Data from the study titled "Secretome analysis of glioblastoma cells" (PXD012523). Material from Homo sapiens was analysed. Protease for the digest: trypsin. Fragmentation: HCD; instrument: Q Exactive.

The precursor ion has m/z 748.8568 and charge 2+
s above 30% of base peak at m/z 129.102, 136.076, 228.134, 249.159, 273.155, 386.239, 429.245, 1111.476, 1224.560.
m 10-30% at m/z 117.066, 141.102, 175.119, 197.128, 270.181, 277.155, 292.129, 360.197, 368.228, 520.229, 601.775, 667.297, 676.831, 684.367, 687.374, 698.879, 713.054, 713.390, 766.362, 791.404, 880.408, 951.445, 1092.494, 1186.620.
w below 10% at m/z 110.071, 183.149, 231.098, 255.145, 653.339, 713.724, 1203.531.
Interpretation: (+57.02)-SKIC(+57.02)ANVFC(+57.02)GAGR
Confidence in the match: more likely than not, 75%
Runners-up: SK(+57.02)IC(+57.02)ANVFC(+57.02)GAGR (less likely, 5%)
Neutral mass: 1495.699 Da
Ion assignments, assuming the first:
a1+ 117.066
y1+ 175.119
b2-H2O+ 255.145
b2+ 273.155
y4+ 360.197
b3-H2O+ 368.228
b3+ 386.239
y5+ 520.229
y6+ 667.297
y12++ 676.831
y7+ 766.362
y8+ 880.408
y9+ 951.445
y10+ 1111.476
y11+ 1224.560